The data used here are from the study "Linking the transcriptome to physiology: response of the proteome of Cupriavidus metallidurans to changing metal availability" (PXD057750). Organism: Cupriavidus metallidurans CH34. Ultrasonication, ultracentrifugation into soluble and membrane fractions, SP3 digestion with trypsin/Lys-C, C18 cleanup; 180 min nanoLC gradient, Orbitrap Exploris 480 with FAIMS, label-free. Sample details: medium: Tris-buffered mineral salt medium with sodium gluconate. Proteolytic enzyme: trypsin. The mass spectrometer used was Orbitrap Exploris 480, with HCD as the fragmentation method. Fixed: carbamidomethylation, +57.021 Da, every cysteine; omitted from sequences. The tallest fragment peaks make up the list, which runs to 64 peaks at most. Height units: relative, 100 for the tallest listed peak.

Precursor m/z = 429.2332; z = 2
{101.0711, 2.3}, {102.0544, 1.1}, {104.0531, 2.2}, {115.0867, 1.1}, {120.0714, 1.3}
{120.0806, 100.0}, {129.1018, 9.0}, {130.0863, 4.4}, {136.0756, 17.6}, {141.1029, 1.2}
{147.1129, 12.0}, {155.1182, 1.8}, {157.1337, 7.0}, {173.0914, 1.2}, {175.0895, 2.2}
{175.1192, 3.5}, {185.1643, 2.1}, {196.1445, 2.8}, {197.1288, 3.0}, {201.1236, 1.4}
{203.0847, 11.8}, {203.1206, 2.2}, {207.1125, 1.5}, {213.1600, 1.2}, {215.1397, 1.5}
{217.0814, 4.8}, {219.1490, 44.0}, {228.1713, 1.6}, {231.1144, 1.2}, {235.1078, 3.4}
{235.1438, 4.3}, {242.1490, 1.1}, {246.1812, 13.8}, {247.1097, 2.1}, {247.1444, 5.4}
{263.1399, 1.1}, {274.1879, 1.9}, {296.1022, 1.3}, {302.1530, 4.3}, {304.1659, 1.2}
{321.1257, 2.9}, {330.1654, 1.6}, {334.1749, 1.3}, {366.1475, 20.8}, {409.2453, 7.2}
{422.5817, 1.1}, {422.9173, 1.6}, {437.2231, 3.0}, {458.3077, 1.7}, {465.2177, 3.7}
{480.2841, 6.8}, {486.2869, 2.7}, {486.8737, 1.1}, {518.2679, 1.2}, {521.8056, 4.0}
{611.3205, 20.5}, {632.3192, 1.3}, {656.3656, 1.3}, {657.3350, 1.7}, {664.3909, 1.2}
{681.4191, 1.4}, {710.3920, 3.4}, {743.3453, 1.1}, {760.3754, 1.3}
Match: FVMAYVK, probability 0.99
Mods: none | Monoisotopic mass: 856.4517 Da | Precursor mass error: +0.2 ppm | Intensity explained: 80% | Cleavages seen: 6 of 6 | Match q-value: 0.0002 | Protein: Acyl-CoA hydratase (paaG, Q1LPR7) | Species: Cupriavidus metallidurans | Neutral mass: 856.452 Da | Stretches of unproven order: none
Ion assignments: 120.0806 [imm F], 219.1490 [a2], 366.1475 [int MAY], 611.3205 [y5], 136.0756 [imm Y], 246.1812 [y2], 147.1129 [y1], 203.0847 [int MA], 129.1018 [y1-H2O], 409.2453 [y3], 480.2841 [y4], 247.1444 [b2], 130.0863 [y1-NH3], 235.1438 [int YV-CO], 302.1530 [int VMA], 465.2177 [int VMAY], 235.1078 [int AY], 710.3920 [y6], 104.0531 [imm M], 175.0895 [int MA-CO], 203.1206 [int VM-CO], 228.1713 [y2-H2O], 207.1125 [int AY-CO], 334.1749 [int AYV], 231.1144 [int VM], 263.1399 [int YV]